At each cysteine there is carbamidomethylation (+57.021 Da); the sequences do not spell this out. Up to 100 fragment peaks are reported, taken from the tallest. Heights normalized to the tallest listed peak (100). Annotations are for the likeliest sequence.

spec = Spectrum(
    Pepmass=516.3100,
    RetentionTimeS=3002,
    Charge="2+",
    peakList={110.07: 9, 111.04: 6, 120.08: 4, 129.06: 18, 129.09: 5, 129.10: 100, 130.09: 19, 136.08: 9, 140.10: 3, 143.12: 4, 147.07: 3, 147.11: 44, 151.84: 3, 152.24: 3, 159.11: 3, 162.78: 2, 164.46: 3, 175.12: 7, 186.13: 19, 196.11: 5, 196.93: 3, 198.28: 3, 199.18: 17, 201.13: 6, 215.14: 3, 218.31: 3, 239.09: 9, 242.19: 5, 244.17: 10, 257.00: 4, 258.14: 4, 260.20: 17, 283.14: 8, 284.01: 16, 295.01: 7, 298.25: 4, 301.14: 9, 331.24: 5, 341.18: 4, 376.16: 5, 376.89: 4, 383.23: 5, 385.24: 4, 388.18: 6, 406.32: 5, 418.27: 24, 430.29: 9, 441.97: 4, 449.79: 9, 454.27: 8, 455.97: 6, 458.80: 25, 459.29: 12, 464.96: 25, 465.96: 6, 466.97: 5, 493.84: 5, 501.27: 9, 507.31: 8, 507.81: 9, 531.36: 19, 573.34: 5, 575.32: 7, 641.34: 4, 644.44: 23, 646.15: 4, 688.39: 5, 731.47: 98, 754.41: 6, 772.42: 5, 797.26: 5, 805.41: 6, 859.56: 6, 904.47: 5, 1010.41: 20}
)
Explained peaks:
147.11 y1
260.20 y2
331.24 y3
418.27 y4
531.36 y5
644.44 y6
731.47 y7
859.56 y8
430.29 y8++
458.80 y9++
388.18 b4
501.27 b5
772.42 b8
129.10 y1-H2O
130.09 y1-NH3
242.19 y2-H2O
449.79 y9-H2O++
283.14 b3-H2O
754.41 b8-H2O
507.31 precursor-H2O++
507.81 precursor-NH3++
186.13 GK internal
201.13 SL internal
385.24 LISA internal
Top candidate: DGKSLISALK (prob. 0.99)
Modified residues: none
Molecular formula: C45H82N12O15
Monoisotopic mass: 1030.6023 Da
Bond coverage: 9 of 9
Protein match: Rho GTPase-activating protein 26 (ARHGAP26, Q9UNA1)
Position in protein: 42-51

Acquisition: Source organism: Homo sapiens. Enzyme: trypsin. Fragmentation was carried out by HCD.